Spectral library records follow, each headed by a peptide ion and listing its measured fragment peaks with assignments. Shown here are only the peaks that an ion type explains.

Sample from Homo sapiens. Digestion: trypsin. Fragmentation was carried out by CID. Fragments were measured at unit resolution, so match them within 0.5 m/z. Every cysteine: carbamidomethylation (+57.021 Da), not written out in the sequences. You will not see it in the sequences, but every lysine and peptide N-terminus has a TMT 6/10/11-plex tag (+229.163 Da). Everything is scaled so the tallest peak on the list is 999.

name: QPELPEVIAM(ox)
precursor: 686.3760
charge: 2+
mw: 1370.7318
peak_mz: [237.16, 350.25, 358.30, 449.31, 584.32, 675.37, 676.42, 677.39, 697.33, 698.35, 923.53, 1022.61, 1023.67, 1135.71, 1136.67, 1206.67, 1207.69]
y: [312, 236, 58, 48, 52, 349, 43, 488, 437, 84, 184, 682, 189, 999, 383, 380, 191]
ion: ["y2", "y3", "b1", "y4", "b3", "y6", "y6 M+1", "p-H2O 2+", "b4", "b4 M+1", "b6", "b7", "b7 M+1", "b8", "b8 M+1", "b9", "b9 M+1"]
Probability correct: 99%